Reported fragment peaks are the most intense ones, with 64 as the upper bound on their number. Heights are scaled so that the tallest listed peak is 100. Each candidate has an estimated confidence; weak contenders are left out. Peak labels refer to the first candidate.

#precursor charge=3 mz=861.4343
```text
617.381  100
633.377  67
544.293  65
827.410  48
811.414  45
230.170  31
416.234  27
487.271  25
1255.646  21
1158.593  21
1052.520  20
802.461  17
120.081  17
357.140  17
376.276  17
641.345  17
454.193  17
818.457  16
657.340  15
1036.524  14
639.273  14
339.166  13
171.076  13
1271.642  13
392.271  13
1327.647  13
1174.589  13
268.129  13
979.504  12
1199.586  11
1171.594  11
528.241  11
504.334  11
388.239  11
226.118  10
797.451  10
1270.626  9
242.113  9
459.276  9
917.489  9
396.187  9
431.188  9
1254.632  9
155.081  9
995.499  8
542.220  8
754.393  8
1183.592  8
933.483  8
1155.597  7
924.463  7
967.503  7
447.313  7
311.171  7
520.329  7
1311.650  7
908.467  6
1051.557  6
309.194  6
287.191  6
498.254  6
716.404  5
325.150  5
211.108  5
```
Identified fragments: 376.276 y1 | 447.313 y2 | 504.334 y3 | 617.381 y4 | 309.194 y4++ | 802.461 y6 | 917.489 y7 | 1158.593 y10 | 1255.646 y11 | 287.191 b1 | 416.234 b2 | 487.271 b3 | 544.293 b4 | 641.345 b5 | 754.393 b6 | 811.414 b7 | 924.463 b8 | 995.499 b9 | 1052.520 b10 | 1199.586 b11 | 1270.626 b12 | 1327.647 b13 | 388.239 a2 | 459.276 a3 | 967.503 a9 | 1171.594 a11 | 155.081 internal GP | 171.076 internal P(+15.99)G | 211.108 internal PP(+15.99) | 226.118 internal AGP | 242.113 internal QP(+15.99) | 268.129 internal GPP(+15.99) | 325.150 internal GPP(+15.99)G | 339.166 internal AGPP(+15.99) | 357.140 internal P(+15.99)GAD | 454.193 internal PP(+15.99)GAD | 542.220 internal P(+15.99)GADGQ | 120.081 immonium F | 230.170 intact tag
Sequence: (+229.16)-GEAGPP(+15.99)GP(+15.99)AGFAGPP(+15.99)GADGQP(+15.99)GAK(+229.16)
ID confidence: 0.55
Also possible: (+229.16)-GEAGPP(+15.99)GPAGFAGP(+15.99)P(+15.99)GADGQP(+15.99)GAK(+229.16) (prob. 0.05); (+229.16)-GEAGP(+15.99)P(+15.99)GPAGFAGPP(+15.99)GADGQP(+15.99)GAK(+229.16) (prob. 0.05); other (prob. 0.35)
These differ only in where the modification sits.
Precursor neutral mass: 2581.281 Da

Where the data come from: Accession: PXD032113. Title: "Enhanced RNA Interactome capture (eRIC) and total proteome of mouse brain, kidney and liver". Material from Mus musculus was analysed. Sample details: strain: C57BL/6J; genotype: wild type. The protease used was trypsin. Acquisition instrument: Orbitrap Fusion Lumos.